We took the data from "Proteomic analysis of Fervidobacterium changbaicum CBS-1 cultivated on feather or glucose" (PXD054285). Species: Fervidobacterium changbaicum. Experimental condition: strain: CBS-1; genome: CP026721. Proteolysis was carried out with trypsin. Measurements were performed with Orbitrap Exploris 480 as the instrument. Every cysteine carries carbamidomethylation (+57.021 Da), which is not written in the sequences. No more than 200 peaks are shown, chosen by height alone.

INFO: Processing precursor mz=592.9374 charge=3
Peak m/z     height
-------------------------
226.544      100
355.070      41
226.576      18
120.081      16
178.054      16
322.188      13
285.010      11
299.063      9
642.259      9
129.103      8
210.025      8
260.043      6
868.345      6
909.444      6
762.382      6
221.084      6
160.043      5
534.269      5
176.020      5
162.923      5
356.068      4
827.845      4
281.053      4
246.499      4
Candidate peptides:
1. HFQDNPEFVEPDFR	0.90
Precursor error: +0.0 ppm; Bond coverage: 5 of 13; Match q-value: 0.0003; Neutral mass: 1775.790 Da; Residues the ladder does not order: H1-N5, P6-E7, V9-E10, P11-D12, F13-R14
Explained peaks: 120.081 imm F | 322.188 y2 | 534.269 y4 | 642.259 b5 | 762.382 y6 | 868.345 b7 | 909.444 y7